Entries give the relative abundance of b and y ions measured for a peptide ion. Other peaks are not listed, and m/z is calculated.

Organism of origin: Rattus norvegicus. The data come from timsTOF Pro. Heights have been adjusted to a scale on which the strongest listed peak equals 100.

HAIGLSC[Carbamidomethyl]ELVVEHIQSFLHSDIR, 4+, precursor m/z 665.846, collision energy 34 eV
288.203	58	y2
403.230	56	y3
490.262	49	y4
491.245	100	b9^2
492.293	8	b5
579.325	37	b6
676.857	79	y11^2
739.356	59	b7
740.405	52	y6
741.378	28	y12^2
779.906	68	b14^2
790.913	56	y13^2
868.398	42	b8
887.451	73	b16^2
887.473	42	y7
896.989	52	y15^2
960.985	68	b17^2
961.510	52	y16^2
974.505	43	y8
981.482	22	b9
1102.564	25	y9
1170.094	80	y20^2
1215.648	47	y10

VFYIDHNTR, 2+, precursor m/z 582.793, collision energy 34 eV
390.210	63	y3
410.207	43	b3
527.268	50	y4
642.295	100	y5
755.379	73	y6
889.420	55	b7
918.443	64	y7
1065.511	71	y8

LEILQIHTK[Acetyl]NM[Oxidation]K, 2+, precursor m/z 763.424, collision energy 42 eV
243.134	100	b2
294.148	54	y2
356.218	48	b3
408.191	22	y3
469.302	49	b4
578.297	39	y4
597.361	34	b5
679.344	63	y5
710.445	32	b6
816.403	94	y6
847.504	39	b7
929.487	45	y7
1057.546	6	y8
1170.630	7	y9
1232.700	13	b10
1283.714	6	y10

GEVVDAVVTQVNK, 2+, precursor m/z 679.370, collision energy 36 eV
286.140	87	b3
385.208	42	b4
500.235	69	b5
571.272	45	b6
589.330	57	y5
688.399	100	y6
787.467	43	y7
858.504	48	y8
973.531	71	y9
1072.600	46	y10

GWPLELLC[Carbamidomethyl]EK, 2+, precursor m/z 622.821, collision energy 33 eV
244.108	98	b2
436.186	70	y3
454.245	49	b4
549.270	44	y4
662.354	63	y5
791.397	47	y6
904.481	65	y7
1001.534	100	y8